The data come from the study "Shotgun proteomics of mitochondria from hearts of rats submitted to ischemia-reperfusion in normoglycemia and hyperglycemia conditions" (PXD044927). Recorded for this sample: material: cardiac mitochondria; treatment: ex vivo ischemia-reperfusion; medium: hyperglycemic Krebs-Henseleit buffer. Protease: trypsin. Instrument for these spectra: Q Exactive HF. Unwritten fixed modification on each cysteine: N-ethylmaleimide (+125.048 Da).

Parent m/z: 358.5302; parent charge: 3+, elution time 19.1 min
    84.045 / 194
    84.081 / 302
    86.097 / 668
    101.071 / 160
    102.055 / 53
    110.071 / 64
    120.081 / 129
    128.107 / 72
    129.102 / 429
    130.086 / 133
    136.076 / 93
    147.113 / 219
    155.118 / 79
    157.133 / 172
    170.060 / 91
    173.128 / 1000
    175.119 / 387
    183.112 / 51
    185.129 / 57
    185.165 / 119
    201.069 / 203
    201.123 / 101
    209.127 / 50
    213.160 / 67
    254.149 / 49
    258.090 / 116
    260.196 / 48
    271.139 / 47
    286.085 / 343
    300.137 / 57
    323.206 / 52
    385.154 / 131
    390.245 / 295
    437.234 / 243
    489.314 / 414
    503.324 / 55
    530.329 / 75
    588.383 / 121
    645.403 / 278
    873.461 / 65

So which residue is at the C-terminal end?
Arginine (R).

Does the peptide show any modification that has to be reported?
Modifications to report: none.

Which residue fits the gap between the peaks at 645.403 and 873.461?
The spacing comes out at 228.058. That corresponds to cysteine (C) with N-ethylmaleimide, residue mass 228.057.

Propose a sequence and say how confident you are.
TVCGVVSKR [confident]

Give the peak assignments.
m/z 84.08: immonium K-NH3
m/z 173.13: a2
m/z 175.12: y1
m/z 183.11: b2-H2O
m/z 201.12: b2
m/z 258.09: internal CG-CO
m/z 286.09: internal CG
m/z 323.21: y6++
m/z 385.15: internal VCG
m/z 390.25: y3
m/z 437.23: y7++
m/z 489.31: y4
m/z 588.38: y5
m/z 645.40: y6
m/z 873.46: y7

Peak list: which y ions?
y1, y3, y4, y5, y6 and y7.

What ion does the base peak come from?
The signal at m/z 173.128 is annotated a2: the first 2 residues (TV), charge 1+, minus CO.

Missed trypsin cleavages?
Yes, 1: after K8.

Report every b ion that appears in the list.
b2.